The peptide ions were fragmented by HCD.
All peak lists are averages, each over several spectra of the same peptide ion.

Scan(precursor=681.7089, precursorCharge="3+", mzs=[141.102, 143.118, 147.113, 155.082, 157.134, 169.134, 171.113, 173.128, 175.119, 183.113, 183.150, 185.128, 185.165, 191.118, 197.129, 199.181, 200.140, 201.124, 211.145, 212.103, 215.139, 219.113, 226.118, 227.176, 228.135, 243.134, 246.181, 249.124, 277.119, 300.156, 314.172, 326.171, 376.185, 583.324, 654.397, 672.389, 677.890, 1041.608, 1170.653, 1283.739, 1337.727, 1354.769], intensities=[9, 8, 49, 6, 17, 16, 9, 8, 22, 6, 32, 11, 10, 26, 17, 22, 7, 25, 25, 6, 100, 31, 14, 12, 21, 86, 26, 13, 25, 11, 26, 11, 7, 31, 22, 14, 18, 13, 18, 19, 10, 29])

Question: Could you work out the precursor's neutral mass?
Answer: The value is 2042.105 Da, the product of (m/z − 1.00728) and 3.

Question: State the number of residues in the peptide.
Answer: Length: 18 residues.

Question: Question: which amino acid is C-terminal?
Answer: K (lysine).

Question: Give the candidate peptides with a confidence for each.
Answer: LEAFEVALENVRPTVEVK
Chance of being right: 99%

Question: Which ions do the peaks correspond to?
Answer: 143.118 is internal-VA-CO, 147.113 is y1, 157.134 is internal-AL-CO, 171.113 is internal-VA, 173.128 is internal-TV-CO, 183.113 is internal-TV-H2O, 185.128 is internal-AL, 191.118 is internal-AF-CO, 201.124 is internal-TV, 215.139 is a2, 219.113 is internal-AF, 243.134 is b2, 246.181 is y2, 249.124 is internal-FE-CO, 277.119 is internal-FE, 300.156 is internal-EVA, 314.172 is b3, 376.185 is internal-FEV, 672.389 is y6, 677.890 is y12++, 1041.608 is y9, 1170.653 is y10, 1283.739 is y11, 1354.769 is y12

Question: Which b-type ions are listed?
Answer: b2 and b3.

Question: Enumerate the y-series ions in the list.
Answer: y1, y2, y6, y9, y10, y11 and y12.

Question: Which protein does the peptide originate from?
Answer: Small ribosomal subunit protein uS7 (rpsG, P02359), residues 59 to 76.

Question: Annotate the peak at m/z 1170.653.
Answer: Peak at m/z 1170.653, assigned y10: the last 10 residues (ENVRPTVEVK), charge 1+.